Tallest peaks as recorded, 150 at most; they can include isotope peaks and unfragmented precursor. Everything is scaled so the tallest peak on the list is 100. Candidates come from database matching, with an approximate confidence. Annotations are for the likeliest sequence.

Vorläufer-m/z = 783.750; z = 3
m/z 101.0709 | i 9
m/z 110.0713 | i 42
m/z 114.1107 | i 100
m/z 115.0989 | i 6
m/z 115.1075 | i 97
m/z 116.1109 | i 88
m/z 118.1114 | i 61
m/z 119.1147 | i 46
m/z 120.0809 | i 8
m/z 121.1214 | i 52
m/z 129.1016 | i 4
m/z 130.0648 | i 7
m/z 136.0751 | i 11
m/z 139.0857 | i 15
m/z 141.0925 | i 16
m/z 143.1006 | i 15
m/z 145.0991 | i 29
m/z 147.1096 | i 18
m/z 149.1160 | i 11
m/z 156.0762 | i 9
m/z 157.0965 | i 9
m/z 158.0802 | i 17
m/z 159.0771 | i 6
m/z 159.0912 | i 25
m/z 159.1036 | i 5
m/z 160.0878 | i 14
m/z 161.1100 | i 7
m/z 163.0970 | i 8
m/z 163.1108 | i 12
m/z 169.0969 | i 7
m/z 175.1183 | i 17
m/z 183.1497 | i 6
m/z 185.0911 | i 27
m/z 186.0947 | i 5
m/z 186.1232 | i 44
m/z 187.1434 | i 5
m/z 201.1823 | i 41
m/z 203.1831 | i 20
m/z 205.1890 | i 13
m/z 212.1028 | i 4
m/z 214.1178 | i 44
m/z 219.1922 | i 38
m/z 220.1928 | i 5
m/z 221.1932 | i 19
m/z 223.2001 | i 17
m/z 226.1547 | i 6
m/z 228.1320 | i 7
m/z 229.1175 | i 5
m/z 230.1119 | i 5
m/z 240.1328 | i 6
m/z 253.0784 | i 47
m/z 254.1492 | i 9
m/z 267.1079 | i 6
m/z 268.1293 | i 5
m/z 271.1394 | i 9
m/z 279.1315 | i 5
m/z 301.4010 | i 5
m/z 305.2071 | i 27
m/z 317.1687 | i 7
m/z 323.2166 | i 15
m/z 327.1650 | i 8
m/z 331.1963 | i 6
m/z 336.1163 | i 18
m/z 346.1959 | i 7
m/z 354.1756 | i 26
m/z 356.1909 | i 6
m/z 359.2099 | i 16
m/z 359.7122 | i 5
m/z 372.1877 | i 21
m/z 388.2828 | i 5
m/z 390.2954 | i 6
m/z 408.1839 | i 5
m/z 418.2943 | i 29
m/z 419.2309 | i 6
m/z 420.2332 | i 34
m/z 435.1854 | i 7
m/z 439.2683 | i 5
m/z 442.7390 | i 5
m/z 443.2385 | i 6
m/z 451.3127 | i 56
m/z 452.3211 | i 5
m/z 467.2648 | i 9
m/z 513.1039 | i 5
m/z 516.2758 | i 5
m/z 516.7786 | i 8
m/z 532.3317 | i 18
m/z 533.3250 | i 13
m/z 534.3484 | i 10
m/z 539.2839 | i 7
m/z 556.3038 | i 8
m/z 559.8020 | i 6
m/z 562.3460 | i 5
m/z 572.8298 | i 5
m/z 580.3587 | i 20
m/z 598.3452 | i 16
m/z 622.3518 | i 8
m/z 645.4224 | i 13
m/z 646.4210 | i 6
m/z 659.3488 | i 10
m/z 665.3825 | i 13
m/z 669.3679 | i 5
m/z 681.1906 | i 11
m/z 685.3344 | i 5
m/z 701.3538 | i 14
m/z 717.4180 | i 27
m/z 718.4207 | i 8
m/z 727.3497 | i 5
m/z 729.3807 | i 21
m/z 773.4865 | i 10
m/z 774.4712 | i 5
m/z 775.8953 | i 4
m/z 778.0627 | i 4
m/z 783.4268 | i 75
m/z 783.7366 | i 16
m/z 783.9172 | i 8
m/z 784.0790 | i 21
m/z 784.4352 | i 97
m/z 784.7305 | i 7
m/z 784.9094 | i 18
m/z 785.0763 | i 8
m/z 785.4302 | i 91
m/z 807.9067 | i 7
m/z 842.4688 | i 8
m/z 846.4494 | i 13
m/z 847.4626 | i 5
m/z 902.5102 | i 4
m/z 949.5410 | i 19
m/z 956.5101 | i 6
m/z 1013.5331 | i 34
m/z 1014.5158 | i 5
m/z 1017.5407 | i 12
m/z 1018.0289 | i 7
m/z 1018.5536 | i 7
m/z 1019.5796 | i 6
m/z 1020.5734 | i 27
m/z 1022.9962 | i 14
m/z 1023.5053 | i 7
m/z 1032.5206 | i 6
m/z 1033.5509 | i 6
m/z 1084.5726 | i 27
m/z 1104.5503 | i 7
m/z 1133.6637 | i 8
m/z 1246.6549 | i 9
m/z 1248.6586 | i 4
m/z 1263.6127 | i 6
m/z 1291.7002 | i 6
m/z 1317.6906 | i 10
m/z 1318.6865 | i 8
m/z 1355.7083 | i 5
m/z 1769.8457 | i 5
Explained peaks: 451.3127: y1 +K(itraq8), 580.3587: y2 +E, 717.4180: y3 +H, 359.2099: y3++, 846.4494: y4 +E, 1032.5206: y5 +W, 516.7786: y5++, 418.2943: b1 +(itraq8)-I, 532.3317: b2 +N, 645.4224: b3 +L, 773.4865: b4 +Q, 902.5102: b5 +E, 1017.5407: b6 +D, 1246.6549: b8 +TQ, 1317.6906: b9 +A, 1769.8457: b12 +WEH, 562.3460: y2-H2O, 1014.5158: y5-H2O, 390.2954: a1, 778.0627: precursor-NH3+++, 356.1909: NLQ internal, 101.0709: Imm-Q, 110.0713: Imm-H, 159.0912: Imm-W, 114.1107: reporter ion, 115.1075: reporter ion, 116.1109: reporter ion, 118.1114: reporter ion, 119.1147: reporter ion, 121.1214: reporter ion, 359.7122: y3++ isotope, 646.4210: b3 isotope, 718.4207: y3 isotope, 1318.6865: b9 isotope
Possible peptides:
- (itraq8)-INLQEDTQAWEHEK(itraq8), probability 0.99
Modifications: an iTRAQ 8-plex tag on the N-terminus and an iTRAQ 8-plex tag on K14 | Elemental formula: C89[13C]14H161N27[15N]2O33 | Cleavages seen: 12 of 13 | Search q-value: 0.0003 | Stretches of unproven order: T7-Q8

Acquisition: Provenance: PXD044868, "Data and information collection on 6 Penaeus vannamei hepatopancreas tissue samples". In terms of species, the sample is from Penaeus vannamei. The sample: material: hepatopancreas; treatment: white spot syndrome virus infection; time: 12 h post infection. Protease: trypsin. Note that the instrument was Q Exactive HF.